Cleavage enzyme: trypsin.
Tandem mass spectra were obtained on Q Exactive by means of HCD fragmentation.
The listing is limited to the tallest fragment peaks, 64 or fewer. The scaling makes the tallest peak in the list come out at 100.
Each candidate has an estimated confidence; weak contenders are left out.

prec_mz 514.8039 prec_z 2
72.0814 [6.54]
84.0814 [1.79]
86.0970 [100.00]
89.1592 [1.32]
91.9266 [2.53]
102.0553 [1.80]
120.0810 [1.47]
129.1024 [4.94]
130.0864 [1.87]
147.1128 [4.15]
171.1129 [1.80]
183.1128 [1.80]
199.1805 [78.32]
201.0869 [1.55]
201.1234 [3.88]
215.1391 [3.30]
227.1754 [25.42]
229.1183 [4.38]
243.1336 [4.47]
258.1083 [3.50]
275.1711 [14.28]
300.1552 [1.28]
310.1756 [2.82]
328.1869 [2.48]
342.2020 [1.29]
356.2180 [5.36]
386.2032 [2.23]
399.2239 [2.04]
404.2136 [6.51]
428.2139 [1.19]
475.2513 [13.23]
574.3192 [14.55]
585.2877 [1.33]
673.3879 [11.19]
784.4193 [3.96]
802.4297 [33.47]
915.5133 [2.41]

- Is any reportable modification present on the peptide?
  No modifications to list.

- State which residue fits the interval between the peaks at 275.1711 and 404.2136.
  Gap of 129.0425 observed, consistent with residue mass 129.0426 for glutamate (E).

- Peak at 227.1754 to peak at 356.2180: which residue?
  That is a gap of 129.0426, so it matches glutamate (E) (residue mass 129.0426).

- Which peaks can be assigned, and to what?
  147.11: y(1)
275.17: y(3)
404.21: y(4)
475.25: y(5)
574.32: y(6)
673.39: y(7)
802.43: y(8)
915.51: y(9)
227.18: b(2)
356.22: b(3)
129.10: y(1)-H2O
130.09: y(1)-NH3
201.12: y(2)-NH3
386.20: y(4)-H2O
784.42: y(8)-H2O
199.18: a(2)
171.11: VA internal
201.09: AE internal
215.14: IE-CO internal
229.12: EV internal
243.13: IE internal
258.11: AEG internal
300.16: VAE internal
310.18: EVV-H2O internal
328.19: EVV internal
342.20: IEV internal
399.22: EVVA internal
72.08: V immonium
84.08: K-NH3 immonium
86.10: L/I immonium
102.06: E immonium

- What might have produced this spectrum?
  LIEVVAEGAK
Est. probability: 99%

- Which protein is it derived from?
  Arginine biosynthesis bifunctional protein ArgJ (argJ, A3DBJ3, Acetivibrio thermocellus), residues 279 to 288.

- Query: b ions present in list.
  b2 and b3.

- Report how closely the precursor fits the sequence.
  m/z calculated: 514.8030. Resulting error: +1.8 ppm.